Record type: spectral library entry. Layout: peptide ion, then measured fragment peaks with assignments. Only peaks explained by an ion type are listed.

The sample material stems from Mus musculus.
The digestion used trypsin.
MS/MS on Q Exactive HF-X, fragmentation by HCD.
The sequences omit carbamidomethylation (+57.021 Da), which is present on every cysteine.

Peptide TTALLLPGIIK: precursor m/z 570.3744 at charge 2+
(129.102, 55) = y1-H2O; (130.086, 47) = y1-NH3; (143.118, 28) = int GI-CO
(147.113, 39) = y1; (171.113, 37) = int GI; (175.107, 43) = a2
(185.092, 48) = b2-H2O; (203.103, 38) = b2; (256.130, 90) = b3-H2O
(260.197, 19) = y2; (274.140, 50) = b3; (387.222, 21) = b4
(527.355, 100) = y5; (640.440, 60) = y6; (753.529, 58) = y7
(866.603, 36) = y8; (937.643, 44) = y9
Probability correct: 0.99